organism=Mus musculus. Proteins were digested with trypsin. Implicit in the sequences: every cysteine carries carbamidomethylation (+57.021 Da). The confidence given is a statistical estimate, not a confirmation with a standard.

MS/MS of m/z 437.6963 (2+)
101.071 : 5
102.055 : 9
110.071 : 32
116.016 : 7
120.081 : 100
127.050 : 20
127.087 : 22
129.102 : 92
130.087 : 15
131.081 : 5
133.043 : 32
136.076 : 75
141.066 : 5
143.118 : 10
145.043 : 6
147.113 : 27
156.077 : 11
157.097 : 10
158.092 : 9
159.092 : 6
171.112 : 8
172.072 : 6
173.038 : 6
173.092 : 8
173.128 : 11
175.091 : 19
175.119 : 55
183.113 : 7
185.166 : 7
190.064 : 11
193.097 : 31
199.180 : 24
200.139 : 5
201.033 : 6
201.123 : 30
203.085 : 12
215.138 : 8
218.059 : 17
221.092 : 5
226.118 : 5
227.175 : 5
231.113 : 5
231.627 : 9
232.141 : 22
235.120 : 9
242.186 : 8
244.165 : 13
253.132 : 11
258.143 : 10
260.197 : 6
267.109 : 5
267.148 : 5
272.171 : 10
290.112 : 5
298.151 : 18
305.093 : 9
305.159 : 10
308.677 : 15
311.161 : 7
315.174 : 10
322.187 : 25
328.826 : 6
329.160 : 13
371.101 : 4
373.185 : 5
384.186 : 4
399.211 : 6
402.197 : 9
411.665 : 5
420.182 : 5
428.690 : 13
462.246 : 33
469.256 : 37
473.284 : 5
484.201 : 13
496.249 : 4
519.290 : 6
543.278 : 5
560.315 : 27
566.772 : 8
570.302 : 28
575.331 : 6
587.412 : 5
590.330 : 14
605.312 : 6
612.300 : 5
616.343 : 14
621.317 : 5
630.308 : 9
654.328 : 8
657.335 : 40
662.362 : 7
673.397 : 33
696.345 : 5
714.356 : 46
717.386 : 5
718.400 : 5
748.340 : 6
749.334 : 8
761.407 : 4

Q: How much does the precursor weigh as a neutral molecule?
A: The value is 873.378 Da, the product of (m/z − 1.00728) and 2.

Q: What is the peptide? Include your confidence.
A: CGSTFFR (confident, 99%)

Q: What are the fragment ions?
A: 120.081 -> immonium F | 133.043 -> a1+ | 158.092 -> y1-NH3+ | 175.119 -> y1+ | 190.064 -> a2+ | 218.059 -> b2+ | 305.093 -> b3+ | 305.159 -> y2-NH3+ | 322.187 -> y2+ | 428.690 -> prec-H2O++ | 469.256 -> y3+ | 570.302 -> y4+ | 657.335 -> y5+ | 696.345 -> y6-H2O+ | 714.356 -> y6+

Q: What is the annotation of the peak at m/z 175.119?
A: That's y1+ at m/z 175.119, in other words the last residue (R), charge 1+.

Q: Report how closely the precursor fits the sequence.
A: theoretical_mz=437.6974; error=-2.6 ppm.